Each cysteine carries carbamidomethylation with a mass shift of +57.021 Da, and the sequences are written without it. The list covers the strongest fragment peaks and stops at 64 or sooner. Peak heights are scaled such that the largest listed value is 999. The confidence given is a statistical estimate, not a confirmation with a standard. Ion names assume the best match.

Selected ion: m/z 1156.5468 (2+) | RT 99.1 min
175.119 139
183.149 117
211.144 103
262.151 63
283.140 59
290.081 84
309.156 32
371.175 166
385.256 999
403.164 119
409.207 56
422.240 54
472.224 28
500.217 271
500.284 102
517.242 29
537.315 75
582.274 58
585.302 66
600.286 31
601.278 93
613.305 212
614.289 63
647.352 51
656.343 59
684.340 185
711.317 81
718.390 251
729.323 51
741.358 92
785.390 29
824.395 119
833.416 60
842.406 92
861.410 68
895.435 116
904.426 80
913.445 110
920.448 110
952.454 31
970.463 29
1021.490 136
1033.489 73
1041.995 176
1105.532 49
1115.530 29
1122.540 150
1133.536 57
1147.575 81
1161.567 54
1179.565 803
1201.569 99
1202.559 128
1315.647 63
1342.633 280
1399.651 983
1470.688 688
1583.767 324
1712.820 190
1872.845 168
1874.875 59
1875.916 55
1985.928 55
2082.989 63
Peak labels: 175.119: y1 +R; 385.256: y3 +PL; 500.284: y4 +D; 647.352: y5 +F; 718.390: y6 +A; 833.416: y7 +D; 920.448: y8 +S; 1021.490: y9 +T; 1122.540: y10 +T; 1179.565: y11 +G; 1342.633: y12 +Y; 1399.651: y13 +G; 1470.688: y14 +A; 1583.767: y15 +L; 1712.820: y16 +E; 1872.845: y17 +C; 1985.928: y18 +L; 2082.989: y19 +P; 1041.995: y19++; 600.286: b6; 729.323: b7 +E; 842.406: b8 +L; 913.445: b9 +A; 970.463: b10 +G; 1133.536: b11 +Y; 1033.489: y19-NH3++; 309.156: b4-H2O; 422.240: b5-H2O; 582.274: b6-H2O; 711.317: b7-H2O; 824.395: b8-H2O; 895.435: b9-H2O; 952.454: b10-H2O; 1115.530: b11-H2O; 1105.532: a11; 183.149: PL-CO internal; 211.144: PL internal; 290.081: CE internal; 371.175: PLC internal; 403.164: LCE internal; 472.224: TPLC internal; 500.217: PLCE internal; 613.305: PLCEL internal; 684.340: PLCELA internal
Leading candidate: GATPLCELAGYGTTSDAFDPLR - 0.99
Molecular formula: C100H154N26O35S | Calculated mass: 2311.0791 Da | Matched intensity: 85% | Bond coverage: 18 of 21 | Precursor neutral mass: 2311.079 Da | Order not shown by the fragments: G1-T3, P20-L21

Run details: Derived from Methylocystis hydrogenophila. Experimental condition: strain: SC2; material: cells. The enzyme used for digestion was trypsin. Instrument of acquisition: Q Exactive.